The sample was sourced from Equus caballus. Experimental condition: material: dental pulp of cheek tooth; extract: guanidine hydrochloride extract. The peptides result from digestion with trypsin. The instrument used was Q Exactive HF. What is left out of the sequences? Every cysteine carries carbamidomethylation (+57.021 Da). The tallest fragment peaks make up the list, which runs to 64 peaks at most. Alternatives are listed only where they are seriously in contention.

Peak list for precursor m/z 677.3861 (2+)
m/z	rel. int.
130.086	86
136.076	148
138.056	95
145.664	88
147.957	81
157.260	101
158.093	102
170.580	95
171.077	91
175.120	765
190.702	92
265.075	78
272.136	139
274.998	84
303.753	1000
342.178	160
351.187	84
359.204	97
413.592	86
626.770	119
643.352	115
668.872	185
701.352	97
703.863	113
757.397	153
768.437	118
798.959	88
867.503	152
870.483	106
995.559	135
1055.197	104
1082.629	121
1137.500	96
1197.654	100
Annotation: 158.093 = y(1)-NH3, 175.120 = y(1), 272.136 = b(2), 342.178 = y(3)-NH3, 359.204 = y(3), 643.352 = y(6), 668.872 = prec-NH3^2, 757.397 = y(7), 768.437 = b(7), 867.503 = b(8), 870.483 = y(8), 995.559 = b(9), 1082.629 = y(10), 1197.654 = y(11)
First choice: RDVLLNGVQPSR
Confidence in the match: 0.99
PTMs: none | Elemental formula: C57H100N20O18 | Precursor error: +3.8 ppm | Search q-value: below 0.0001